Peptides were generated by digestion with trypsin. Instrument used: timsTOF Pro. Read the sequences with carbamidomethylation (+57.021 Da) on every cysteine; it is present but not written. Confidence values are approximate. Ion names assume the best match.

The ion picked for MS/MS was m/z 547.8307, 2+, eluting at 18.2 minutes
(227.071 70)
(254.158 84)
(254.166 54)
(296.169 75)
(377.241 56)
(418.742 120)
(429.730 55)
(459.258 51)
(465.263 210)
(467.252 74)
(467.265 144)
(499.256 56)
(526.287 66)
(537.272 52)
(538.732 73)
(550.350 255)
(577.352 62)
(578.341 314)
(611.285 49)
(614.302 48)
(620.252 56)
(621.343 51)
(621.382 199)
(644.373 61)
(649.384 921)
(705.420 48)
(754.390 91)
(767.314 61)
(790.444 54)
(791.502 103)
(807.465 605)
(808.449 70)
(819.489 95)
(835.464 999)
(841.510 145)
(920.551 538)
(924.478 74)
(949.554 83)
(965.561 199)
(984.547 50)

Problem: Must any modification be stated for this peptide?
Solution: No, none.

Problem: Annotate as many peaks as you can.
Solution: 841.510 (y_7); 254.158 (b_2); 465.263 (b_4); 578.341 (b_5); 649.384 (b_6); 835.464 (b_7); 550.350 (a_5); 807.465 (a_7)

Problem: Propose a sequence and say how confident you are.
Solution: PRPNIAWIK
Estimated confidence: confident